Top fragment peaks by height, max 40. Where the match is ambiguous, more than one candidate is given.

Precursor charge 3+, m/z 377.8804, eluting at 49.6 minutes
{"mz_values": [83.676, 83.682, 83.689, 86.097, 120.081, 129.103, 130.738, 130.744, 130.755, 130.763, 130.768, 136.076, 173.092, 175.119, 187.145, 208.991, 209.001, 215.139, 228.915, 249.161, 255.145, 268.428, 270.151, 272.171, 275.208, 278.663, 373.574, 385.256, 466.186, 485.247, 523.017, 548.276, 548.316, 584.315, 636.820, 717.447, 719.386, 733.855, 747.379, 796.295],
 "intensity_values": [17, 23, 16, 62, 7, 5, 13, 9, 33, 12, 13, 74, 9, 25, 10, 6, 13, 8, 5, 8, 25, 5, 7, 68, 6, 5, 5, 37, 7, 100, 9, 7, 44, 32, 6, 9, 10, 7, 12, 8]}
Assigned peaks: 86.097 is L/I immonium; 136.076 is Y immonium; 175.119 is y1; 255.145 is y2-NH3; 272.171 is y2; 385.256 is y3; 485.247 is b5; 548.316 is y4; 584.315 is b6; 719.386 is a7; 747.379 is b7
Best match: GRVGDVYIPR, 0.99
PTMs: none | Monoisotopic mass: 1130.6196 Da | Mass error: -0.2 ppm | Matched intensity: 63% | Bonds covered: 5 of 9 | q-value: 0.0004 | Neutral mass: 1130.619 Da

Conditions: The sample material stems from Homo sapiens. A protease was not used on the sample before the peptides were measured. Source instrument: Q Exactive HF.